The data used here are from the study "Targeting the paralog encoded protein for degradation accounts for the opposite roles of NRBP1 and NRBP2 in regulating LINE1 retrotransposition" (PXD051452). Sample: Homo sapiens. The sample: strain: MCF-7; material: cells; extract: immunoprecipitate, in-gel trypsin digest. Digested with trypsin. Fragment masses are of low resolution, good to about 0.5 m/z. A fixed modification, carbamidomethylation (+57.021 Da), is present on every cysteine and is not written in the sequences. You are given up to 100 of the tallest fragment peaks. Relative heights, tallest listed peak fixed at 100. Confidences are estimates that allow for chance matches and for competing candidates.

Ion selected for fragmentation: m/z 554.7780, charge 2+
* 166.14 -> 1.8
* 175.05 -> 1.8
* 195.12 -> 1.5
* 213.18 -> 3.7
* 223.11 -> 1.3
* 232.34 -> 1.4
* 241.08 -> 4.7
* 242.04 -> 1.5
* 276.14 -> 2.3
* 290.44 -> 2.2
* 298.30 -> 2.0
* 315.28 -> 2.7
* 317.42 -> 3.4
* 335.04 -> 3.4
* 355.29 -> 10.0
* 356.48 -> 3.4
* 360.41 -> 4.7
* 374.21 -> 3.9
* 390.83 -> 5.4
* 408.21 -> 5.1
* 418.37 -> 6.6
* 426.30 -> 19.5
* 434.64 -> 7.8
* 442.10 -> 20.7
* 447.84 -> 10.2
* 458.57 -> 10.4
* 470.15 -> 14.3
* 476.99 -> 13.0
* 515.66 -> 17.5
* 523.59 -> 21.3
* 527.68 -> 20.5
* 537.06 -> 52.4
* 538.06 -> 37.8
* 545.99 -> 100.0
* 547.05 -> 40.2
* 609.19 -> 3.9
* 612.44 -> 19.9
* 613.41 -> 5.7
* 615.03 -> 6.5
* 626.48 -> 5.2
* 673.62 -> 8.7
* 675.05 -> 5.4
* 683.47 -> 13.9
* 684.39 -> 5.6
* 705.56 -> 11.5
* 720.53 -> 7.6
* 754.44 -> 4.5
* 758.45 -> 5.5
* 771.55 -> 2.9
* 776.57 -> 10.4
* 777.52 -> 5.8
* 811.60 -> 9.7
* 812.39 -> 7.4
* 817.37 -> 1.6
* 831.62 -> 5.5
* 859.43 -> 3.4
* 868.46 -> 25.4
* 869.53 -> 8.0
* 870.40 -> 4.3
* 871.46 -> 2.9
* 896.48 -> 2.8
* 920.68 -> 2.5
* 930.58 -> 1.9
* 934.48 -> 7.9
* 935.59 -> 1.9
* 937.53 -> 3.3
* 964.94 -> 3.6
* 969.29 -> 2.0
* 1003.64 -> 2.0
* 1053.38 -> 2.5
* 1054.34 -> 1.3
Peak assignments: 418.37 (y3 +QDR), 612.44 (y5 +GH), 683.47 (y6 +A), 754.44 (y7 +A), 811.60 (y8 +G), 868.46 (y9 +G), 298.30 (b3 +[+26.0157]-LTG), 355.29 (b4 +G), 426.30 (b5 +A), 934.48 (b10), 408.21 (b5-H2O), 213.18 (a2), 545.99 (precursor-H2O^2), 356.48 (b4 M+1), 613.41 (y5 M+1), 684.39 (y6 M+1), 869.53 (y9 M+1), 935.59 (b10 M+1)
Putative peptide: [+26.0157]-LTGGAAGHQDR (0.85)
Modified residues: an acetaldehyde adduct on the N-terminus; Theoretical neutral mass: 1107.5421 Da; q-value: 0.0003; Source protein: Ly6/PLAUR domain-containing protein 3 (LYPD3, O95274); Residues: 296-306